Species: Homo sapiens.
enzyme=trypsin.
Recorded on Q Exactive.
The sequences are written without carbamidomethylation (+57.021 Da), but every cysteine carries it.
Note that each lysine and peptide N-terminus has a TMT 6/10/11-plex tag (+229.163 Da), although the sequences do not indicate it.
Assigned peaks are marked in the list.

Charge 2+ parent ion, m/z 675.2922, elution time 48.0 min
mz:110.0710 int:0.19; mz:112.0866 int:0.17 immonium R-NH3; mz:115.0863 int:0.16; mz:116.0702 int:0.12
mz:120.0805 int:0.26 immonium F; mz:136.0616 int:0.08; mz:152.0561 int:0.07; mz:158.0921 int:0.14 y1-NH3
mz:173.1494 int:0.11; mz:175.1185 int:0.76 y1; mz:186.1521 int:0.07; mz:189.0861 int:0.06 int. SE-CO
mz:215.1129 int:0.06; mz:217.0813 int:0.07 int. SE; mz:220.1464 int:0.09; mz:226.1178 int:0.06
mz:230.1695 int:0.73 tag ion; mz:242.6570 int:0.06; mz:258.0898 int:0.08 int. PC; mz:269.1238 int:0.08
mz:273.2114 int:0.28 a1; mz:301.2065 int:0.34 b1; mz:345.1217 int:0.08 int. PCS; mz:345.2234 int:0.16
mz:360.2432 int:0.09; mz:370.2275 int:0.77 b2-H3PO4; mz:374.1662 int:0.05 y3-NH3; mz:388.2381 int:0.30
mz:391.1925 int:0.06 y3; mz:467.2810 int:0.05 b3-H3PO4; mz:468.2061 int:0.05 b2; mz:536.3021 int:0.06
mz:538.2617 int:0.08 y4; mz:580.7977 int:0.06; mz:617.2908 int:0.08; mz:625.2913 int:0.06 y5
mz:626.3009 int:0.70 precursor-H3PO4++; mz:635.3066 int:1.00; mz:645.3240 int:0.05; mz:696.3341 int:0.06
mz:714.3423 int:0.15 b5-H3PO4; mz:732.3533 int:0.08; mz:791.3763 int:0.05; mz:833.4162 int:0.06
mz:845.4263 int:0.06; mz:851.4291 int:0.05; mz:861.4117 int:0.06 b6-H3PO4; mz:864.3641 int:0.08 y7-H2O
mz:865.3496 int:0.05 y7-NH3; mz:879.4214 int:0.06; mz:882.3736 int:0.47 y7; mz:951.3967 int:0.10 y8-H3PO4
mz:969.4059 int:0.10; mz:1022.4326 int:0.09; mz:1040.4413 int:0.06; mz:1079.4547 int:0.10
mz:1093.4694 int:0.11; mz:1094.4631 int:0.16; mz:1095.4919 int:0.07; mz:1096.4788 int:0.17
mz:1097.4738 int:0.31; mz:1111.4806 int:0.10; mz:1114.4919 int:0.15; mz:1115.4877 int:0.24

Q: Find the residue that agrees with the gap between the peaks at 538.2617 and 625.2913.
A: The gap is 87.0296, which matches serine (S), residue mass 87.0320.

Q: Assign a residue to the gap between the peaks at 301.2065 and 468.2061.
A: Gap 166.9996: serine (S) with phosphorylation, residue mass 166.9984.

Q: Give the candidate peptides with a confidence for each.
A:
1) AS(+79.97)PCSFSER (99%)

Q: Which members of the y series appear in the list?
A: y1, y3, y4, y5 and y7.

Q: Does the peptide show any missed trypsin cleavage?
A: Zero.